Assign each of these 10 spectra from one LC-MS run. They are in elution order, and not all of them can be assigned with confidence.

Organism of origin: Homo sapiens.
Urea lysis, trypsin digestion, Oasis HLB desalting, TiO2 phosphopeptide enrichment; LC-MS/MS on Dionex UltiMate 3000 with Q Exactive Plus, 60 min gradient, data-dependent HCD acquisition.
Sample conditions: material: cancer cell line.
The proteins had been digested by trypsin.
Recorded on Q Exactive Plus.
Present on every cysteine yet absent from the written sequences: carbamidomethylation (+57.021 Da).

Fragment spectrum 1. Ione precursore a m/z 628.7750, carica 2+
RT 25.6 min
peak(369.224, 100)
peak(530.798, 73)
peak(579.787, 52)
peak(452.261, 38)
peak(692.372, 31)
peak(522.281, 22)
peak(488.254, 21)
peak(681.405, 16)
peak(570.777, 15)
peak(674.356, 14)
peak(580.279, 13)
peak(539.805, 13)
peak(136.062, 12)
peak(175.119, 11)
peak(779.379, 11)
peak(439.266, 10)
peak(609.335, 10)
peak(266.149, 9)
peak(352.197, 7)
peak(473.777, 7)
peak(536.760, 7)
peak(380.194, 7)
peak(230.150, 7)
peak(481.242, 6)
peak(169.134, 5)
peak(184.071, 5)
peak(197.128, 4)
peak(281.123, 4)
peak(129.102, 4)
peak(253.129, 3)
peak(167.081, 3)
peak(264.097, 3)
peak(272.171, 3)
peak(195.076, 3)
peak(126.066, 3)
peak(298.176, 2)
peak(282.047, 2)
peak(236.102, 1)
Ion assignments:
int(PV-CO): 169.134
y1: 175.119
b2-H3PO4: 184.071
int(PV): 197.128
int(TK): 230.150
y2: 272.171
b3-H3PO4: 281.123
b2: 282.047
int(PVT): 298.176
y3-NH3: 352.197
y3: 369.224
b4-H3PO4: 380.194
y8-H3PO4++: 439.266
y4-H3PO4: 452.261
b5-H3PO4: 481.242
y8++: 488.254
precursor-H3PO4++: 579.787
b6-H3PO4: 609.335
y6-H3PO4: 681.405
y6: 779.379
Peptide matches: {"NS[Phospho]PVTKT[Phospho]PPR": "confident"}
Chemical formula: C47H83N15O21P2 | Source protein: Eukaryotic translation initiation factor 4E-binding protein 1 (EIF4EBP1, Q13541)

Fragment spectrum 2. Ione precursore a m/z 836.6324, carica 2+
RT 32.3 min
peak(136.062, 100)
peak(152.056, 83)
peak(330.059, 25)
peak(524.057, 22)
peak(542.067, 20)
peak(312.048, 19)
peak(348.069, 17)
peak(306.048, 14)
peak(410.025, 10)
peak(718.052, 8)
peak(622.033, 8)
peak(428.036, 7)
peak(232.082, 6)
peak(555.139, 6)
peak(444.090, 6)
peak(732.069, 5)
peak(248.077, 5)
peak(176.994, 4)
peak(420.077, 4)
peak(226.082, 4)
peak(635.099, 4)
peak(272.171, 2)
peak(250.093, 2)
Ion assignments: none made
Peptide matches: no peptide assigned

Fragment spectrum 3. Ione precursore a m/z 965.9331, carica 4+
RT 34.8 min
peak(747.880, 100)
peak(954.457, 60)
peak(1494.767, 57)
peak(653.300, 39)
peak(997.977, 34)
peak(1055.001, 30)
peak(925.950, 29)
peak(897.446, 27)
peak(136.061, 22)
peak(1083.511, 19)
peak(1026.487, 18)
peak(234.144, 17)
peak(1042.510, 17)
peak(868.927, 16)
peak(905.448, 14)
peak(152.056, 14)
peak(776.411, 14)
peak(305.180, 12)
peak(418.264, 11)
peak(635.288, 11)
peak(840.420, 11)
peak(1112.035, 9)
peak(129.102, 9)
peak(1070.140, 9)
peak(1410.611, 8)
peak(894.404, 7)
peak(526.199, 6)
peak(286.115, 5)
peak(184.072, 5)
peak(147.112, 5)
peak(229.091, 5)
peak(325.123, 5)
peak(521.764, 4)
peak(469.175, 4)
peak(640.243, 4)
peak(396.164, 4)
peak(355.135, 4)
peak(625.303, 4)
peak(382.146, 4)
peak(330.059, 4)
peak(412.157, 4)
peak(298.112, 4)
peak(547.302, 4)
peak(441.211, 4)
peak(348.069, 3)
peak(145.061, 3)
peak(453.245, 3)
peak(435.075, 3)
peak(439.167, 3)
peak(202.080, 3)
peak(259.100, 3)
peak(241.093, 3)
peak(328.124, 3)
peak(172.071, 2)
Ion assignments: none made
Peptide matches: unidentified

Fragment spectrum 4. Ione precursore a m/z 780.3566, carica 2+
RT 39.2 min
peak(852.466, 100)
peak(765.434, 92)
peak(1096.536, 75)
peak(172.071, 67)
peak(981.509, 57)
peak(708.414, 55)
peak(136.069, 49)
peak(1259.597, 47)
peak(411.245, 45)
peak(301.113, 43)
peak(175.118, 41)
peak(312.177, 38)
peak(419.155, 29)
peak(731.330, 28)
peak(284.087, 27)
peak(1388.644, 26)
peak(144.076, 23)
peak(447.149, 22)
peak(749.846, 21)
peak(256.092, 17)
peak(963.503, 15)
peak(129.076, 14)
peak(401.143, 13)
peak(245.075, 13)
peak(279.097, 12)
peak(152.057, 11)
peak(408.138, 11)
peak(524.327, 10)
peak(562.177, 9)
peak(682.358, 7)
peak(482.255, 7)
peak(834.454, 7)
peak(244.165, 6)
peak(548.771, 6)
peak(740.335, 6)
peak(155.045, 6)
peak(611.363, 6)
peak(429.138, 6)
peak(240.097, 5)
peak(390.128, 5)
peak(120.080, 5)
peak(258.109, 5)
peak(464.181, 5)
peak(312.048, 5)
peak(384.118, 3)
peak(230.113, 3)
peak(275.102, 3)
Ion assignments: none made
Peptide matches: not identified

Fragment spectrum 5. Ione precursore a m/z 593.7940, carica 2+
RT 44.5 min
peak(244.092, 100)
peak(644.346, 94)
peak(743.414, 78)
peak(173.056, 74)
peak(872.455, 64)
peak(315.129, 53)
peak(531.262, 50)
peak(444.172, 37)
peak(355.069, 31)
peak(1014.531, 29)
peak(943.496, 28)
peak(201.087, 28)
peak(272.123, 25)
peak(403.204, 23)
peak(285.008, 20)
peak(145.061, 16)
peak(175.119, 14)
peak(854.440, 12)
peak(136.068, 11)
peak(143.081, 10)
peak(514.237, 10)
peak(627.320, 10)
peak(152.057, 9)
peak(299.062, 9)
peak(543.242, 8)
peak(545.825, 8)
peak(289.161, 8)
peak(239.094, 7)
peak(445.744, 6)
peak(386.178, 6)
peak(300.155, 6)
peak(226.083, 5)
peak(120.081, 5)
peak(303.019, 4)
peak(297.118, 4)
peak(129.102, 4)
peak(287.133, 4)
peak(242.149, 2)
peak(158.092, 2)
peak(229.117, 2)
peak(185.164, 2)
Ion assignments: none made
Peptide matches: unassigned

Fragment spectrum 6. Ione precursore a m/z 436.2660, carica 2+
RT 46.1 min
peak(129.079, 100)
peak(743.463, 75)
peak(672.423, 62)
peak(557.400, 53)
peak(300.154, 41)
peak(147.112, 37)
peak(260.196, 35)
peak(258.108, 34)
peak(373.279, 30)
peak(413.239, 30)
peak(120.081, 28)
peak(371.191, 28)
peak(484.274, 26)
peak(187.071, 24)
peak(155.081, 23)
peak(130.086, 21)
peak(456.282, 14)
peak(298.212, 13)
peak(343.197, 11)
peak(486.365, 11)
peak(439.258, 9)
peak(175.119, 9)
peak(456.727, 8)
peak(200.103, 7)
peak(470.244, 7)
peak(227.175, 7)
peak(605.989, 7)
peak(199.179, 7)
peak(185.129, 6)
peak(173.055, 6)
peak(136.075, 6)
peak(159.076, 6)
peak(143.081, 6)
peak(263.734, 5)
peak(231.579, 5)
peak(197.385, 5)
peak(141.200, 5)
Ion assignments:
y1-NH3: 130.086
y1: 147.112
b2: 258.108
y2: 260.196
int(EQL): 371.191
y3: 373.279
int(EQLL): 484.274
y4: 486.365
y6: 743.463
Peptide matches: {"QEQLLLK": "likely", "QQELLLK": "unlikely"}
More than one sequence is compatible with the scan.

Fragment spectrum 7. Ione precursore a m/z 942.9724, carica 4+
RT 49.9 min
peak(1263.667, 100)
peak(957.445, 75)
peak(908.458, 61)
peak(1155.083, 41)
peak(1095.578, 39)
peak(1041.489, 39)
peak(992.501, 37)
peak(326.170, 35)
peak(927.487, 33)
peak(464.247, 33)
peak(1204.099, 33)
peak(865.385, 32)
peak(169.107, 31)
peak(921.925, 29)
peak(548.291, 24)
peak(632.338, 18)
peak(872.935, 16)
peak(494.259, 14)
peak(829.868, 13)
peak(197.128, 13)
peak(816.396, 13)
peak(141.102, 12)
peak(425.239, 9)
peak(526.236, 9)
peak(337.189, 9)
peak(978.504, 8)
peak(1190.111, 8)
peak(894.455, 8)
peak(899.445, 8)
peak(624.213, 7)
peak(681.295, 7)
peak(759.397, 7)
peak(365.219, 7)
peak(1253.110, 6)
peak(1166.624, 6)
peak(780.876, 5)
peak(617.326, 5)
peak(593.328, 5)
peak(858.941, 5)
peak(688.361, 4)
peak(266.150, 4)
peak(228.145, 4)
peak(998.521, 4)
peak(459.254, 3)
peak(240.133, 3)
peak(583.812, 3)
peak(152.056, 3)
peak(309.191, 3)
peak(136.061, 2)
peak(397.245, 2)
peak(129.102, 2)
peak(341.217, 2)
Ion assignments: none made
Peptide matches: unassigned

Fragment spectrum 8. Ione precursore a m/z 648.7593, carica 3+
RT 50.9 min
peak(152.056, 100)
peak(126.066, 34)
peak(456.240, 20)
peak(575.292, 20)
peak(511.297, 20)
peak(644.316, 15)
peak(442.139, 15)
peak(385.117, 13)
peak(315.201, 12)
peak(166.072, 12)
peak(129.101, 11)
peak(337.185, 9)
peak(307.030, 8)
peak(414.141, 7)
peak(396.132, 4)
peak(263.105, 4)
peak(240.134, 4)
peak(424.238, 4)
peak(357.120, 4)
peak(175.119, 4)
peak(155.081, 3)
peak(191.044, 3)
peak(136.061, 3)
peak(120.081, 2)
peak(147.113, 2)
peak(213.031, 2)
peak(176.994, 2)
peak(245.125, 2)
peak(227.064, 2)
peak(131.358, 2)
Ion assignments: none made
Peptide matches: unknown

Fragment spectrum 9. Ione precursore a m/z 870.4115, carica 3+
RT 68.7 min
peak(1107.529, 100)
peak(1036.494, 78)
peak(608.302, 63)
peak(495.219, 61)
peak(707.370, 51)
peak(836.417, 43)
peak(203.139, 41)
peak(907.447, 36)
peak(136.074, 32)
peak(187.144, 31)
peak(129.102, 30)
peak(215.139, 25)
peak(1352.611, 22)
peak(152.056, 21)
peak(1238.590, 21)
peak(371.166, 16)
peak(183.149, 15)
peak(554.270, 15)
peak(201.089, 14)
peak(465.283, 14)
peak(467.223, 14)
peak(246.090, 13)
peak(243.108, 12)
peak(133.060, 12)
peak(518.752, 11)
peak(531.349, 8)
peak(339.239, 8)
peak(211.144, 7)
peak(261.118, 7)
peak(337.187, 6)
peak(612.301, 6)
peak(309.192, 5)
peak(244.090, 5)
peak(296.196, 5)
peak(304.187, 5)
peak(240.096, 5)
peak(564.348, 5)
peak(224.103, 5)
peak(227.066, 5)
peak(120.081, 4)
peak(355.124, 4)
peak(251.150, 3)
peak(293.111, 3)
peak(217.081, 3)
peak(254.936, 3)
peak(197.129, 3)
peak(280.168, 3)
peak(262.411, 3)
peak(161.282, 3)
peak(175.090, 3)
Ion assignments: none made
Peptide matches: unassigned

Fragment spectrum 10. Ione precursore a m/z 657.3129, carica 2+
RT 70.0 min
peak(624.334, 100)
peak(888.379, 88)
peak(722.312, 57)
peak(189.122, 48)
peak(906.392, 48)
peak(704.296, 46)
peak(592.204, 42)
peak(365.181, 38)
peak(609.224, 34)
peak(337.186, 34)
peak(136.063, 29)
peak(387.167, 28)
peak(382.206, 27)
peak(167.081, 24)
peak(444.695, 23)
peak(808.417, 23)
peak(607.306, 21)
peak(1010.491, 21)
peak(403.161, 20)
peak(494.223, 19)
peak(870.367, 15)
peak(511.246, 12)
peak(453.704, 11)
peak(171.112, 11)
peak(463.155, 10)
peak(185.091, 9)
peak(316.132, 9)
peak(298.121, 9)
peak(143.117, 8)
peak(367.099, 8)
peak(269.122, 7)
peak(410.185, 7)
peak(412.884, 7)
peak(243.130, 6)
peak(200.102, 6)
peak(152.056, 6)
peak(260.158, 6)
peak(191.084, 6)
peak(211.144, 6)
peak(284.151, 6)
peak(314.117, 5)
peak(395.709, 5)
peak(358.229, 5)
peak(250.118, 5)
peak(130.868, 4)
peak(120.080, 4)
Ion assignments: none made
Peptide matches: no confident match